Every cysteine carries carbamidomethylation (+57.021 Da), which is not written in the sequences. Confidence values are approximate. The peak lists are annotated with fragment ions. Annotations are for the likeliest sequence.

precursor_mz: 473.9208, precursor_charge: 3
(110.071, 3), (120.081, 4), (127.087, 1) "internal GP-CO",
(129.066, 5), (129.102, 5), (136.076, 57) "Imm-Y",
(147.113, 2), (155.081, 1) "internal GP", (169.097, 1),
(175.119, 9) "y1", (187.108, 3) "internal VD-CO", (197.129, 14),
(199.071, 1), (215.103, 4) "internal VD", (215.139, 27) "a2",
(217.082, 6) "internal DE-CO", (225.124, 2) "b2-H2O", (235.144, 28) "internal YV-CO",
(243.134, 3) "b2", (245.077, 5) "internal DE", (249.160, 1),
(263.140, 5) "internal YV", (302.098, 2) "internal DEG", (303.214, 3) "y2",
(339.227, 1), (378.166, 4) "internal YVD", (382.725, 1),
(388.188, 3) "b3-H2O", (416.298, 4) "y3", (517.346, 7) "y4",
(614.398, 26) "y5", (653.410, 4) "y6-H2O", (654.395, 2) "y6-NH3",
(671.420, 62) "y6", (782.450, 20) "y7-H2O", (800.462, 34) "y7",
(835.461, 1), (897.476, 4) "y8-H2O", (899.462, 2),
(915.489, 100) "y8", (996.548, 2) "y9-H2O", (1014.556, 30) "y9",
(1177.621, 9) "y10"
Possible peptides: {"EIYVDEGPTLKR": 0.99}
Modifications: none
Elemental formula: C63H102N16O21
Theoretical neutral mass: 1418.7405 Da
Mass error: +0.0 ppm
Intensity explained: 92%
Cleavages seen: 10 of 11

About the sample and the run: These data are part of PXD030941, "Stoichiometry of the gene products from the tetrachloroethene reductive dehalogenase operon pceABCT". The digest was prepared with trypsin. The instrument used was Orbitrap Exploris 480.